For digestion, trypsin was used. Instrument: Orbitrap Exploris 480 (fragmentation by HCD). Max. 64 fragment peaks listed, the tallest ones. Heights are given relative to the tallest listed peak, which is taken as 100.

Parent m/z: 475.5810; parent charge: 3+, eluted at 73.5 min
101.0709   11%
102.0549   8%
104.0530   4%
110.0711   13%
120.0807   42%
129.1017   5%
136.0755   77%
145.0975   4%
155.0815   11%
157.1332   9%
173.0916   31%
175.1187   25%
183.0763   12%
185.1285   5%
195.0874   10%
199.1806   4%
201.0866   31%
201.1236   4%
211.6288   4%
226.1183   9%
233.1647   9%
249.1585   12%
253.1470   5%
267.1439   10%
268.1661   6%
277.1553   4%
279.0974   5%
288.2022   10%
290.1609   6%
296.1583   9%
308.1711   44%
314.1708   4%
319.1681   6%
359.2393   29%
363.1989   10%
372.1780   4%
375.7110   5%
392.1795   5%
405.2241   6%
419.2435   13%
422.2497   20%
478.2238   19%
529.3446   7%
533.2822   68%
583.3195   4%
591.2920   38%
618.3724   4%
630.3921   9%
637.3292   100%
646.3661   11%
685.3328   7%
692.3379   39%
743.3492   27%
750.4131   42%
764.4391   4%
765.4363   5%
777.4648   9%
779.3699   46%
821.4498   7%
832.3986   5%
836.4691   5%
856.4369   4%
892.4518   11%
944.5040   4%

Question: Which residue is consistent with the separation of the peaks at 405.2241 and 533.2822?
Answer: Observed difference: 128.0581. Matching residue: glutamine (Q). Residue mass: 128.0586.

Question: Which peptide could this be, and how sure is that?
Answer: HGIPQLSTGDMLR
Certainty: very high
Other candidates: none in contention

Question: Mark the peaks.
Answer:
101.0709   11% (immonium Q)
102.0549   8% (none)
104.0530   4% (immonium M)
110.0711   13% (immonium H)
120.0807   42% (none)
129.1017   5% (none)
136.0755   77% (none)
145.0975   4% (none)
155.0815   11% (none)
157.1332   9% (none)
173.0916   31% (none)
175.1187   25% (y(1))
183.0763   12% (none)
185.1285   5% (none)
195.0874   10% (b(2))
199.1806   4% (none)
201.0866   31% (none)
201.1236   4% (none)
211.6288   4% (none)
226.1183   9% (none)
233.1647   9% (none)
249.1585   12% (none)
253.1470   5% (none)
267.1439   10% (b(5)^2)
268.1661   6% (int GIP)
277.1553   4% (none)
279.0974   5% (none)
288.2022   10% (y(2))
290.1609   6% (b(3)-18)
296.1583   9% (none)
308.1711   44% (b(3))
314.1708   4% (none)
319.1681   6% (none)
359.2393   29% (none)
363.1989   10% (none)
372.1780   4% (none)
375.7110   5% (none)
392.1795   5% (none)
405.2241   6% (b(4))
419.2435   13% (y(3))
422.2497   20% (none)
478.2238   19% (none)
529.3446   7% (none)
533.2822   68% (b(5))
583.3195   4% (none)
591.2920   38% (y(5))
618.3724   4% (a(6))
630.3921   9% (none)
637.3292   100% (none)
646.3661   11% (b(6))
685.3328   7% (none)
692.3379   39% (y(6))
743.3492   27% (none)
750.4131   42% (none)
764.4391   4% (none)
765.4363   5% (none)
777.4648   9% (none)
779.3699   46% (y(7))
821.4498   7% (none)
832.3986   5% (none)
836.4691   5% (none)
856.4369   4% (none)
892.4518   11% (y(8))
944.5040   4% (none)
Likely interfering peptide: EALYDALR [z=2] - b(2) (201.0866), b(3) (314.1708), y(3) (359.2393), y(5) (637.3292), y(6) (750.4131), y(7) (821.4498)